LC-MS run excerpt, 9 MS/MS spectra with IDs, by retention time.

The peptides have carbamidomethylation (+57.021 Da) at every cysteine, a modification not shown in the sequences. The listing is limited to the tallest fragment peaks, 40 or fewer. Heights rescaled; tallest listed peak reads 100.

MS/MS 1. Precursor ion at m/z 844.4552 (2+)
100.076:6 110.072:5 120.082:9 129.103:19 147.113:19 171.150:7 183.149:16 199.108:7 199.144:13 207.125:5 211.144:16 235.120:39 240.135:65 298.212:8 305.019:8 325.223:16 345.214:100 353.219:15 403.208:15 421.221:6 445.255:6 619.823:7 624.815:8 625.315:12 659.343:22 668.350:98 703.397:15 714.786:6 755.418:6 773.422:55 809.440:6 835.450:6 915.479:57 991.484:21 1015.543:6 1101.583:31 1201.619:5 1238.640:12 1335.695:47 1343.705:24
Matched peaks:
147.113 → y1
345.214 → y3
703.397 → y7
915.479 → y9
1101.583 → y11
1238.640 → y12
619.823 → y12++
1335.695 → y13
668.350 → y13++
240.135 → b3
353.219 → b4
1343.705 → b14
129.103 → y1-H2O
659.343 → y13-H2O++
755.418 → b8-H2O
325.223 → a4
835.450 → precursor-H2O++
183.149 → internal-PL-CO
199.108 → internal-PT
207.125 → internal-PH-CO
211.144 → internal-PL
235.120 → internal-PH
421.221 → internal-PHSV
445.255 → internal-PLPH
110.072 → immonium H
Top hit: AAPLPHSVPDSSALPTK
Confidence: 0.99
Formula: C75H122N20O24 | Measured neutral mass: 1686.896 Da

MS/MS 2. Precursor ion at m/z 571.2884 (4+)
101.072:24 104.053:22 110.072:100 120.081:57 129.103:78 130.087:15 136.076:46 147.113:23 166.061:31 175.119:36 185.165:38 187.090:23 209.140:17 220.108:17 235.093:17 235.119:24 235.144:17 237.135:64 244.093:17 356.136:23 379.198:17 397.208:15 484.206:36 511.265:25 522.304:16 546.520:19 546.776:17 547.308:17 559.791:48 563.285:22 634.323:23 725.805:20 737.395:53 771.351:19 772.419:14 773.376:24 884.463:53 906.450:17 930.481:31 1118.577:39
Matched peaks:
175.119 → y1
522.304 → y4
737.395 → y6
884.463 → y7
511.265 → y8++
1118.577 → y9
559.791 → y9++
546.520 → y18++++
237.135 → b2
773.376 → b13++
209.140 → a2
235.119 → internal-PH
244.093 → internal-EN
101.072 → immonium Q
110.072 → immonium H
120.081 → immonium F
136.076 → immonium Y
546.776 → y18++++ isotope
Top hit: VHVKDENDQVPHFSQAIYR
Confidence: 0.90
Formula: C101H152N30O31 | Measured neutral mass: 2281.124 Da

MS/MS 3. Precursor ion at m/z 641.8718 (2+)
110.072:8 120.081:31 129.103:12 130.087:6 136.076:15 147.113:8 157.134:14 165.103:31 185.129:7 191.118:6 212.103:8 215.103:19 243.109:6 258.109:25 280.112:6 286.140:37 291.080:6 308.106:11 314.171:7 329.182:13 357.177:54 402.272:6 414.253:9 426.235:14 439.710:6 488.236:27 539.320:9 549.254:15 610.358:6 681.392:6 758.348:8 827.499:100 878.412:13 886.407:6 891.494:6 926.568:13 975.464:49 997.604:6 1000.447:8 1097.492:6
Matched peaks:
147.113 → y1
402.272 → y4
827.499 → y8
414.253 → y8++
926.568 → y9
997.604 → y10
215.103 → b2
286.140 → b3
357.177 → b4
129.103 → y1-H2O
130.087 → y1-NH3
329.182 → a4
258.109 → internal-DAA
426.235 → internal-PTNI
539.320 → internal-PTNII
610.358 → internal-PTNIIA
Top hit: VDAAVPTNIIAAK
Confidence: 0.99
Formula: C57H99N15O18 | Measured neutral mass: 1281.729 Da

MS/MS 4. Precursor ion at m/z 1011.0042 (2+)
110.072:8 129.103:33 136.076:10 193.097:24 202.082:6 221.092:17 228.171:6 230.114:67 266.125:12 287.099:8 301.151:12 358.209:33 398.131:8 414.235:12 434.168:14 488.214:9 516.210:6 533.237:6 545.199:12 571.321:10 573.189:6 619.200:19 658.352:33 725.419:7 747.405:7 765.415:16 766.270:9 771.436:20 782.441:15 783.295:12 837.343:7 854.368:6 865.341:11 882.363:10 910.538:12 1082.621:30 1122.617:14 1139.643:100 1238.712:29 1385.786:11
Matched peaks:
230.114 → y2
358.209 → y3
571.321 → y5
658.352 → y6
771.436 → y7
1082.621 → y10
1139.643 → y11
1238.712 → y12
1385.786 → y13
221.092 → b2
783.295 → b7
882.363 → b8
1122.617 → y11-NH3
619.200 → b6-NH3
766.270 → b7-NH3
865.341 → b8-NH3
193.097 → a2
854.368 → a8
202.082 → internal-SN
228.171 → internal-VK
287.099 → internal-N[Deamidated]GN
301.151 → internal-SNV
414.235 → internal-ISNV
434.168 → internal-N[Deamidated]GNF
136.076 → immonium Y
Top hit: GYEN[Deamidated]GNFVGPTIISNVKPN
Confidence: 0.95
Formula: C90H137N23O30 | Measured neutral mass: 2019.994 Da

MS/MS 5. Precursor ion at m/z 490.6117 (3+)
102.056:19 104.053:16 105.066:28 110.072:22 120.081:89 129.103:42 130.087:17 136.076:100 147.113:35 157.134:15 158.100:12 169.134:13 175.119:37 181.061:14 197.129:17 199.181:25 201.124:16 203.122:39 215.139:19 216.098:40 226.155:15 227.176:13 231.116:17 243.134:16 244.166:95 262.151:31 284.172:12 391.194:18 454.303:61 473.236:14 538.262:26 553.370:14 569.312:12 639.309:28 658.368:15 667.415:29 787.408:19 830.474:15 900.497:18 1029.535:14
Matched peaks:
147.113 → y1
244.166 → y2
454.303 → y4
553.370 → y5
667.415 → y6
830.474 → y7
231.116 → b2
569.312 → b6
129.103 → y1-H2O
130.087 → y1-NH3
226.155 → y2-H2O
203.122 → a2
169.134 → internal-VP-CO
197.129 → internal-VP
104.053 → immonium M
136.076 → immonium Y
Top hit: MVLGPAAYNVPLPK
Confidence: 0.99
Formula: C69H112N16O17S | Measured neutral mass: 1468.813 Da

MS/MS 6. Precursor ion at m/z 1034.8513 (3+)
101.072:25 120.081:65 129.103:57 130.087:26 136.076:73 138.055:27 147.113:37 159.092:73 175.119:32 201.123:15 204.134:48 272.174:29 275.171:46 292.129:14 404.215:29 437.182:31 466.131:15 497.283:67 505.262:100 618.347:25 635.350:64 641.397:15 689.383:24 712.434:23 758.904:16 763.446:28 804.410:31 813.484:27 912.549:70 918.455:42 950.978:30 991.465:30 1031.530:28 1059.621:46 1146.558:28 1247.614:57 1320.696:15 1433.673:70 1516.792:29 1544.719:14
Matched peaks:
147.113 → y1
204.134 → y2
275.171 → y3
404.215 → y4
505.262 → y5
618.347 → y6
689.383 → y7
804.410 → y8
918.455 → y9
1031.530 → y10
1146.558 → y11
1247.614 → y12
1433.673 → y14
641.397 → b6
712.434 → b7
813.484 → b8
912.549 → b9
1059.621 → b10
129.103 → y1-H2O
130.087 → y1-NH3
1544.719 → y15-NH3
201.123 → internal-SL
292.129 → internal-YQ
101.072 → immonium Q
120.081 → immonium F
136.076 → immonium Y
Top hit: KALQSLATVFSSSGYQGETDLNDAITEAGK at M+1
Confidence: 0.90
Formula: C133H213N35O50 | Measured neutral mass: 3101.532 Da (M+1 peak)

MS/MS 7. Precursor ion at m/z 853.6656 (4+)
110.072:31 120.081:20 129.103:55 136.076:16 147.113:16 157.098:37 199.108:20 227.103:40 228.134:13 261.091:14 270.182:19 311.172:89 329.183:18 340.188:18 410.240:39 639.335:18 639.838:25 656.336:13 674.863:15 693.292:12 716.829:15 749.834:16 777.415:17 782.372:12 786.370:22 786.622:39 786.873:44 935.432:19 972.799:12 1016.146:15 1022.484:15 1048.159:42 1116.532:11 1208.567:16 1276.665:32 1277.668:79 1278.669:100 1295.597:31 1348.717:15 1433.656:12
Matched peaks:
147.113 → y1
1022.484 → y9
1208.567 → y10
1295.597 → y11
716.829 → y12++
972.799 → y25+++
1048.159 → y27+++
786.370 → y27++++
157.098 → b2
270.182 → b3
129.103 → a2
340.188 → internal-LPE
110.072 → immonium H
120.081 → immonium F
786.622 → y27++++ isotope
786.873 → y27++++ 2nd isotope
Top hit: GVLPELFQCHGTADELVLHSWAEETNSMLK
Confidence: 0.90
Formula: C150H231N39O48S2 | Measured neutral mass: 3410.633 Da

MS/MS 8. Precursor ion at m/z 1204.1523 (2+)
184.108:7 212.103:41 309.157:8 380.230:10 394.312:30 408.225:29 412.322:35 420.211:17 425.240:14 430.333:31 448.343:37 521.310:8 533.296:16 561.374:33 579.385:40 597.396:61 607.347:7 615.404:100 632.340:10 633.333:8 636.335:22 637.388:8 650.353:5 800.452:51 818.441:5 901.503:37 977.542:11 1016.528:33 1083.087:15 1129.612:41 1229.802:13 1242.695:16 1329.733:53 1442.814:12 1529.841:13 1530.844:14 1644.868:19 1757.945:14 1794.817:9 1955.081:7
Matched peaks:
420.211 → y4
533.296 → y5
800.452 → y8
901.503 → y9
1016.528 → y10
1129.612 → y11
1242.695 → y12
1329.733 → y13
1442.814 → y14
1529.841 → y15
1644.868 → y16
1757.945 → y17
977.542 → y19++
1083.087 → y21++
650.353 → b6
632.340 → b6-H2O
633.333 → b6-NH3
309.157 → internal-PNP
408.225 → internal-PNPV
425.240 → internal-PVLD
521.310 → internal-PNPVL
636.335 → internal-PNPVLD
1530.844 → y15 isotope
Top hit: Q[Deamidated]LPNPVLDSISIIDTPGILSGEK
Confidence: 0.85
Runners-up: QLPN[Deamidated]PVLDSISIIDTPGILSGEK (confidence 0.15)
Formula: C107H179N25O37 | Measured neutral mass: 2406.290 Da

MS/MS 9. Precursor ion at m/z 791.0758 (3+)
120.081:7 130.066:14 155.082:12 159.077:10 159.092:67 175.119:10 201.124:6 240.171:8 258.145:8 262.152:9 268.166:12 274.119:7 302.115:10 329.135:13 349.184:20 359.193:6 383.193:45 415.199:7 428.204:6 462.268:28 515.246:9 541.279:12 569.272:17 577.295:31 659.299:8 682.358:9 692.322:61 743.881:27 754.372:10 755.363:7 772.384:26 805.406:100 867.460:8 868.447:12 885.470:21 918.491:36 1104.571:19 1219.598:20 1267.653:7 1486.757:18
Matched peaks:
175.119 → y1
262.152 → y2
349.184 → y3
462.268 → y4
577.295 → y5
692.322 → y6
805.406 → y7
918.491 → y8
1104.571 → y9
1219.598 → y10
1486.757 → y13
743.881 → y13++
159.077 → b2
258.145 → b3
359.193 → b4
659.299 → b7
772.384 → b8
885.470 → b9
1267.653 → b13
754.372 → b8-H2O
755.363 → b8-NH3
867.460 → b9-H2O
868.447 → b9-NH3
155.082 → internal-PG
201.124 → internal-VT
268.166 → internal-LPG
274.119 → internal-DW-CO
302.115 → internal-DW
383.193 → internal-PGID
415.199 → internal-IDW
569.272 → internal-PGIDW
682.358 → internal-PGIDWL
159.092 → immonium W
Top hit: SAVTGENLLPGIDWLLDDISSR
Confidence: 0.99
Formula: C104H167N27O36 | Measured neutral mass: 2370.206 Da

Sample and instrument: In terms of species, the sample is from Homo sapiens. The sample: material: kidney tissue; method: LC-MS/MS, Q Exactive HF. Method used for fragmentation: HCD.